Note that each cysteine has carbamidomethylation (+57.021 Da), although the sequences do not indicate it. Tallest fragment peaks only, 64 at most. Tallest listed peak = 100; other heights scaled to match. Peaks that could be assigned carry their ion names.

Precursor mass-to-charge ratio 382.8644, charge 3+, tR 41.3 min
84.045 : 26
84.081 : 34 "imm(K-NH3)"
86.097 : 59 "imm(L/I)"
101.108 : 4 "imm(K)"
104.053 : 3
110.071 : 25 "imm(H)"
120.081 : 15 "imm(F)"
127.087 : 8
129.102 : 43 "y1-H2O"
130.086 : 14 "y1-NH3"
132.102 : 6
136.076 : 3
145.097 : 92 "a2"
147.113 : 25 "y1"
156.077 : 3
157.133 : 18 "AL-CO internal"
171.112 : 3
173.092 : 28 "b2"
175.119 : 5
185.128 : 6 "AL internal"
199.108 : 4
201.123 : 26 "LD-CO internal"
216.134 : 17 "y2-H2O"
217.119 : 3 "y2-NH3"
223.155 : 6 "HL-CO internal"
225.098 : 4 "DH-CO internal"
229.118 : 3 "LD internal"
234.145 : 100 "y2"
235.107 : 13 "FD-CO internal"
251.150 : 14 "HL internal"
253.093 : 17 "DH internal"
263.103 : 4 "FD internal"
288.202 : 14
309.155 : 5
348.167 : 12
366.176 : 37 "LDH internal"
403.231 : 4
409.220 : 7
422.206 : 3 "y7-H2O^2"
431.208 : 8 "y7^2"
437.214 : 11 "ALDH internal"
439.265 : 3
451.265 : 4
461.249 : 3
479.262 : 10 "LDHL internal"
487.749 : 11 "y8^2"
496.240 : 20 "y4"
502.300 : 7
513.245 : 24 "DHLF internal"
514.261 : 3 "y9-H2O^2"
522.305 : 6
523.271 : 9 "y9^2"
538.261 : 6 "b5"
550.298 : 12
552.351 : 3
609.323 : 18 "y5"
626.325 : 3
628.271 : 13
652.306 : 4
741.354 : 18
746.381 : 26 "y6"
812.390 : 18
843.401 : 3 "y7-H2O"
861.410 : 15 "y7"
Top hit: TALDHLFDSK (confident)
Mods: none
Chemical formula: C51H79N13O17
Monoisotopic mass: 1145.5717 Da
Share of listed intensity explained: 79%
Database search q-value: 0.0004
Precursor neutral mass: 1145.571 Da
Termini: one end was not made by the enzyme

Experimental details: Sample source (organism): Sordaria macrospora. Recorded for this sample: strain: R19027 (wild type); genotype: wild type; genome: PRJNA391581; material: mycelium; time: 7 days; medium: BMM liquid medium; method: trypsin digestion, pH 8. Enzyme used for proteolysis: trypsin.